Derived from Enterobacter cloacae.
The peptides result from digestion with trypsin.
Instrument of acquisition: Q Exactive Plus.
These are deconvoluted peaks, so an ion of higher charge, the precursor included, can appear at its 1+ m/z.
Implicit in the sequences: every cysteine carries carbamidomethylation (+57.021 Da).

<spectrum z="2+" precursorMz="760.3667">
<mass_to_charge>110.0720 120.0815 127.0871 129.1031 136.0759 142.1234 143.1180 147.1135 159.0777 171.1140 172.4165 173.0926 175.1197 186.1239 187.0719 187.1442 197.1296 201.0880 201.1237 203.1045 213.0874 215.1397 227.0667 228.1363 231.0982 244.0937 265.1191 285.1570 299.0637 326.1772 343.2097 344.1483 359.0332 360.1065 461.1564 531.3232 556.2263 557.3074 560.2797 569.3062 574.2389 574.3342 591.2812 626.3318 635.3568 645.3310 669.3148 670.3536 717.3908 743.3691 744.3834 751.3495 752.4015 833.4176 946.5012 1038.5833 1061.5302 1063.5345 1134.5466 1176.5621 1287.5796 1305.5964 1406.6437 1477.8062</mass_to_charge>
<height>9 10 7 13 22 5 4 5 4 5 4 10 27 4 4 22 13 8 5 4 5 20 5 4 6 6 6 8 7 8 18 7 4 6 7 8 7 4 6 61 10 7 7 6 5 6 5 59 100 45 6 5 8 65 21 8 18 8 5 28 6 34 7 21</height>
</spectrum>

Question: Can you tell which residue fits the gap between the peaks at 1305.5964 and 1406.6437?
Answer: Gap 101.0473: threonine (T), residue mass 101.0477.

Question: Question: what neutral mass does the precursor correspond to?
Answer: 1518.719 Da. Working: subtract the proton mass 1.00728 from the m/z, then multiply by 2.

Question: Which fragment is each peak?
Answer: {"y7": 833.4176, "y5": 569.3062, "y6": 670.3536, "y11": 1305.5964, "y10": 1176.5621, "y1": 175.1197, "Imm-Y": 136.0759, "a2": 187.1442, "y8": 946.5012, "b2": 215.1397, "y3": 343.2097, "y9": 1061.5302, "b2-H2O": 197.1296, "b5": 574.2389, "y12": 1406.6437, "int(DDL)": 344.1483, "b5-H2O": 556.2263, "int(TEDD)": 461.1564, "int(EDD)": 360.1065, "y11-H2O": 1287.5796, "int(TE)": 231.0982, "int(YT)": 265.1191, "b6-H2O": 669.3148, "int(TE-H2O)": 213.0874, "int(TE-CO)": 203.1045}

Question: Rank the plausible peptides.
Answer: ITEDDLYTPEPAR (firm)